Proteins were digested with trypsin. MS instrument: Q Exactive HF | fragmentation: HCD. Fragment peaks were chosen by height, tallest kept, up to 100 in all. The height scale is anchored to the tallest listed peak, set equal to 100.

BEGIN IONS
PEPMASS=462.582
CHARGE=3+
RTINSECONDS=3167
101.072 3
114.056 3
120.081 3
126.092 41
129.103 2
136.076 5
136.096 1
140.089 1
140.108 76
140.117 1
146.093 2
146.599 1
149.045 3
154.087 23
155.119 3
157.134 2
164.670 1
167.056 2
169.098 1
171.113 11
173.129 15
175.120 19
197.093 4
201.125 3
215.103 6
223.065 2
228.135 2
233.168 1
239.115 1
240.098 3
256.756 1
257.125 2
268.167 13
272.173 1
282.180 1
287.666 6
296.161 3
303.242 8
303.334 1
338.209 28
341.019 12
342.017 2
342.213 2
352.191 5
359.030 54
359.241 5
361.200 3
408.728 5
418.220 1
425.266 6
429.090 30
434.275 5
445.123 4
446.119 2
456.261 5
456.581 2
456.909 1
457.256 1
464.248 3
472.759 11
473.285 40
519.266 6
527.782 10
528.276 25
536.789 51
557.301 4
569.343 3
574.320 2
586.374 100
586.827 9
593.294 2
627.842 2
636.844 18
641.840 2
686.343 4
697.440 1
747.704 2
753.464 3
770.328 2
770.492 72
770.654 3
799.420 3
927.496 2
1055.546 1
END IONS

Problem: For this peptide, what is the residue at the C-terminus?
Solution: It is arginine (R).

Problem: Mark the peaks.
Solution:
| m/z | ion |
|---|---|
| 101.072 | imm(Q) |
| 114.056 | b(1) |
| 175.120 | y(1) |
| 197.093 | b(2)-H2O |
| 215.103 | b(2) |
| 287.666 | y(4) 2+ |
| 296.161 | b(3)-H2O |
| 352.191 | y(5) 2+ |
| 361.200 | y(2) |
| 408.728 | y(6) 2+ |
| 456.261 | int(LEGR) |
| 456.581 | prec-H2O 3+ |
| 456.909 | prec-NH3 3+ |
| 464.248 | y(7)-NH3 2+ |
| 472.759 | y(7) 2+ |
| 527.782 | y(8)-H2O 2+ |
| 528.276 | y(8)-NH3 2+ |
| 536.789 | y(8) 2+ |
| 557.301 | y(4)-NH3 |
| 574.320 | y(4) |
| 627.842 | y(10)-H2O 2+ |
| 636.844 | y(10) 2+ |
| 686.343 | y(5)-NH3 |
| 799.420 | y(6)-NH3 |
| 927.496 | y(7)-NH3 |
| 1055.546 | y(8)-NH3 |

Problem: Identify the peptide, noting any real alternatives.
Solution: [Acetyl]-ATVQQLEGRWR
Assignment confidence: secure